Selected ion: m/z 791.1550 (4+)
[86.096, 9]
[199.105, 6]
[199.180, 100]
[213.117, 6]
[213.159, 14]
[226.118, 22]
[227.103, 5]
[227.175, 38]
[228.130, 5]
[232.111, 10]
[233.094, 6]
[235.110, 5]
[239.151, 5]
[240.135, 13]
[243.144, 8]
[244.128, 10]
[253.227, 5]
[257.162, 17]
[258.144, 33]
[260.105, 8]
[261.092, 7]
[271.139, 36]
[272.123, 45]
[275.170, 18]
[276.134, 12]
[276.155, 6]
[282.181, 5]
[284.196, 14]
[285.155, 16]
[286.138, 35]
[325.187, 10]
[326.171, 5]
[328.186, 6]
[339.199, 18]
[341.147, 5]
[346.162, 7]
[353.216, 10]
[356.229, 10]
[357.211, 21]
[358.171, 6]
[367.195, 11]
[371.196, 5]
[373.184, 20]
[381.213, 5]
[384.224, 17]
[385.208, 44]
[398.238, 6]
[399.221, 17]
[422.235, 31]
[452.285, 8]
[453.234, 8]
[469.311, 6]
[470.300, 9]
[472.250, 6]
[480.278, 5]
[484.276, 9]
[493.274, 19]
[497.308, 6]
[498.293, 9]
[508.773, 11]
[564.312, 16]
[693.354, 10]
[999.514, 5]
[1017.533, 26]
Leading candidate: LLGN[Deamidated]VLVC[Carbamidomethyl]VLAHHFGHDFNPQVQ[Deamidated]AAFQK
Estimated confidence: very low
Close rivals: LLGNVLVC[Carbamidomethyl]VLAHHFGHDFNPQVQ[Deamidated]AAFQK selected as M+1 [very low]; LLGNVLVC[Carbamidomethyl]VLAHHFGHDFN[Deamidated]PQVQ[Deamidated]AAFQK [very low]
Neutral mass: 3160.591 Da
Marked peaks, taking the likeliest candidate: imm(L/I) at 86.096, a2 at 199.180, b2 at 227.175, y2-H2O at 257.162, y2-NH3 at 258.144, internal-GN[Deamidated]V at 272.123, y2 at 275.170, b3 at 284.196, internal-LGN[Deamidated] at 286.138, internal-PQV at 325.187, internal-N[Deamidated]VL at 328.186, internal-AHH at 346.162, b4-H2O at 381.213, internal-LGN[Deamidated]V at 385.208, b4 at 399.221, y3 at 422.235, b5-H2O at 480.278, y4 at 493.274, b5 at 498.293, y5 at 564.312, y6 at 693.354, y9 at 1017.533

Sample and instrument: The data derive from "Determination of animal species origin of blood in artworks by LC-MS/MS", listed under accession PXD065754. The protease here was trypsin. Acquired on timsTOF HT.